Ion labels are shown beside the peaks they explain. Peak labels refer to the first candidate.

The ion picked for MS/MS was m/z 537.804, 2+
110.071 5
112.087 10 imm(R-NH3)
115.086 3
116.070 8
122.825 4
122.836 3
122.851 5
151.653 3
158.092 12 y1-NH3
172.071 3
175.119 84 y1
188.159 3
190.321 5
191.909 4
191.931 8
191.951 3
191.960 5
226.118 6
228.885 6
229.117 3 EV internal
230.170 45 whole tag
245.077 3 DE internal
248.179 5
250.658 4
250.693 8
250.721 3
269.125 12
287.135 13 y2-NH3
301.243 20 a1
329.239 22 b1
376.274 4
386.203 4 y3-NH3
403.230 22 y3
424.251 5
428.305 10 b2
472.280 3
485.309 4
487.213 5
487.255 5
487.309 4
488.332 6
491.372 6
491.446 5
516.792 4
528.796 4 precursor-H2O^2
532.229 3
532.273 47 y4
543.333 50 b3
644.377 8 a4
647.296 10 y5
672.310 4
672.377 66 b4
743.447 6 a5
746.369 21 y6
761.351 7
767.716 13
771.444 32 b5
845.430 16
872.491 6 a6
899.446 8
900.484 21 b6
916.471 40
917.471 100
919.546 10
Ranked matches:
1. [TMT6plex]-VVDEVER, 0.99
Calculated mass: 1073.5920 Da; Matched intensity: 59%; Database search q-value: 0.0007; Measured neutral mass: 1073.593 Da; Residues whose order the peaks leave open: none

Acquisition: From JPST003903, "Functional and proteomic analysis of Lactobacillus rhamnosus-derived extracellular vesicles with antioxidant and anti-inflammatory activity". Organism: Lacticaseibacillus rhamnosus. Sample details: strain: BS-Pro-8 (KCTC 15876BP); material: bacterial vesicles (extracellular vesicles and cell-derived vesicles, pooled); method: TMT 6-plex, nano-LC C18, Orbitrap Exploris 480; tmt channels: extracellular vesicles and cell-derived vesicles. The protease used was trypsin. Note that fragmentation was by HCD.